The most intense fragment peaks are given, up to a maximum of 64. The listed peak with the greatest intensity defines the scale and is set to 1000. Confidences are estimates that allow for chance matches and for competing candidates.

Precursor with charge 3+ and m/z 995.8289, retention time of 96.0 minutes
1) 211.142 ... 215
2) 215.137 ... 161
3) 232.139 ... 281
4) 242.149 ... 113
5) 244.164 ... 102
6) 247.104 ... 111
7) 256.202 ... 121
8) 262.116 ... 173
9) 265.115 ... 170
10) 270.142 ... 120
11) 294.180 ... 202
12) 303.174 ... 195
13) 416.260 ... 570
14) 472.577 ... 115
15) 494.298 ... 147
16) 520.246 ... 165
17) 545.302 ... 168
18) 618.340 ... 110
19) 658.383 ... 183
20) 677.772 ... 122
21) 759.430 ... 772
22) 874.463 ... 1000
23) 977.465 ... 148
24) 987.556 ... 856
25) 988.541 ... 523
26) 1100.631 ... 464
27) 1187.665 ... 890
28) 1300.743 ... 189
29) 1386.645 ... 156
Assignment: EYYTSNENNTSAPTLLSLLDTLEIAGR
How sure: probable, 90%
Elemental formula: C129H205N33O48; Precursor error: +1.1 ppm; Backbone bonds with an ion: 11 of 26; From protein: Tr-type G domain-containing protein (PTTT1_LOCUS52612, A0A8J9TNN1); Precursor neutral mass: 2984.465 Da
Identified fragments: 215.137 = internal-TL, 232.139 = y2+, 242.149 = internal-IAG, 265.115 = a2+, 270.142 = internal-APT, 303.174 = y3+, 416.260 = y4+, 545.302 = y5+, 658.383 = y6+, 759.430 = y7+, 874.463 = y8+, 987.556 = y9+, 1100.631 = y10+, 1187.665 = y11+, 1300.743 = y12+

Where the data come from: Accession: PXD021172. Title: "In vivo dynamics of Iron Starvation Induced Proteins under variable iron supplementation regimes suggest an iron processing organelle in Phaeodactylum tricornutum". The biological material was derived from Phaeodactylum tricornutum. Conditions of this sample: material: cells. Cleaved with trypsin. Instrument: Q Exactive Plus.